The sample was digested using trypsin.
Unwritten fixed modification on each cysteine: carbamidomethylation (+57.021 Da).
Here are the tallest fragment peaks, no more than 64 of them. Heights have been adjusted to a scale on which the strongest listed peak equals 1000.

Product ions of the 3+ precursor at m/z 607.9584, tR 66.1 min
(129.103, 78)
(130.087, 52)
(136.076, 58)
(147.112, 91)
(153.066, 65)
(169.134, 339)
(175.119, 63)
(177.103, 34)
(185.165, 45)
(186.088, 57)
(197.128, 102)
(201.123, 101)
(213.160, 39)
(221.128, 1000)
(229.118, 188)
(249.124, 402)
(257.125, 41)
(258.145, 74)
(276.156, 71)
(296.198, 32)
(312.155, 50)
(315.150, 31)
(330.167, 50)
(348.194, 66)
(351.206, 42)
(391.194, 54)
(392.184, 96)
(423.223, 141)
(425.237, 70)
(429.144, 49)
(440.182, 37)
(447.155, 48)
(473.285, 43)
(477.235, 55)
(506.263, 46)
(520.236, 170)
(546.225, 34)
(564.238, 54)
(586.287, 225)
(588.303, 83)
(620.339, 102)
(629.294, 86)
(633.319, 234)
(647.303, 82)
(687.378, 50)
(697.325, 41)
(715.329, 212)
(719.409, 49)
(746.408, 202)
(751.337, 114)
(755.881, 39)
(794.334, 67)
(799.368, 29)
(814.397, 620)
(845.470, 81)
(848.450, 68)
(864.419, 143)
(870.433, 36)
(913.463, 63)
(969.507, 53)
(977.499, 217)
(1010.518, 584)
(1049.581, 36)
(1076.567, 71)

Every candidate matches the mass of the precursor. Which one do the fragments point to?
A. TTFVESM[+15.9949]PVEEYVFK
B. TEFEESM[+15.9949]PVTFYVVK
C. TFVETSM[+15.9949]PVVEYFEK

The answer is C. The number of matched b and y ions is 5 for A, 1 for B and 11 for C.

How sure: confident
Annotation: a2 221.128 | y6 814.397 | y8 1010.518 | b2 249.124 | int(PV-CO) 169.134 | y4 586.287 | y5 715.329 | int(VE) 229.118 | y3 423.223 | int(PV) 197.128 | int(VE-CO) 201.123 | int(VEY) 392.184 | y1 147.112 | int(PVVEY) 588.303 | b6-H2O 647.303 | y1-H2O 129.103 | y2-H2O 258.145 | y2 276.156 | int(PVVE) 425.237 | b7-H2O 794.334 | b3 348.194 | y7 913.463 | immonium Y 136.076 | b4 477.235 | y1-NH3 130.087 | int(VET) 330.167 | int(VET-H2O) 312.155 | y5-H2O 697.325 | int(EYF) 440.182 | int(PVV) 296.198